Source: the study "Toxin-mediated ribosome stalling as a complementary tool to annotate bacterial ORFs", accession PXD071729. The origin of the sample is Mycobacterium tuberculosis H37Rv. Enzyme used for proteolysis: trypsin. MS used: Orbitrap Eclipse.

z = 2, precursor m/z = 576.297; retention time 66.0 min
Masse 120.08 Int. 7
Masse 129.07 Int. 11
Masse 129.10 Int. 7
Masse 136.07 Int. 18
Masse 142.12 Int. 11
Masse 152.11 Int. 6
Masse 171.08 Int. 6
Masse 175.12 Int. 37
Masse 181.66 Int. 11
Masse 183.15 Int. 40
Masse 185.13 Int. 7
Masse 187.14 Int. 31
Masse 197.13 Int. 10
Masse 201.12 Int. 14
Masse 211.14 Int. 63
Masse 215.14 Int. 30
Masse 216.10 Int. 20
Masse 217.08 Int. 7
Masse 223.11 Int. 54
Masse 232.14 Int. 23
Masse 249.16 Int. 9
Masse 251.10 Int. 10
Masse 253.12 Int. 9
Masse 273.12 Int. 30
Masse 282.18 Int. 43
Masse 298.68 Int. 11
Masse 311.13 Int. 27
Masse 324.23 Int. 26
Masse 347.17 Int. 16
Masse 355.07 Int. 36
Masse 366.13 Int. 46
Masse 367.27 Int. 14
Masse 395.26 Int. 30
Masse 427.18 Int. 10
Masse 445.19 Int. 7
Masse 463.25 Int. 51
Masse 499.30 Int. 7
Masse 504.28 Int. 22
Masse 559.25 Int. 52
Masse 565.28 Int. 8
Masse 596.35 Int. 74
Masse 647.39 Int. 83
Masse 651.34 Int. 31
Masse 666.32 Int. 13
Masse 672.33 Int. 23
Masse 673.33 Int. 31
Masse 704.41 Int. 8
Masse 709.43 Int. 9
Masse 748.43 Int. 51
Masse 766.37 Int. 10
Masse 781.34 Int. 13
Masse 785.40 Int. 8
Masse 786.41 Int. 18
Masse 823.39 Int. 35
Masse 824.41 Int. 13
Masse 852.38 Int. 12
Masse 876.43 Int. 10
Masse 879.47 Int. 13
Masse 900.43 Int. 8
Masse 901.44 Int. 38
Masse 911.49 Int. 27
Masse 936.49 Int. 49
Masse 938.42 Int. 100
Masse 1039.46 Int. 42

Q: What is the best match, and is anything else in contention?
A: TNGMTPYLVR
How sure: 99%

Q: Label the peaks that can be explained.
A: {"136.07": "immonium Y", "175.12": "y1", "216.10": "b2", "273.12": "b3", "647.39": "y5", "748.43": "y6", "879.47": "y7", "936.49": "y8"}
Likely also present: SYDILPDDGR [z=2] - y2 232.14, b2 251.10, y3 347.17, b3 366.13, y5 559.25, y6 672.33, y8 900.43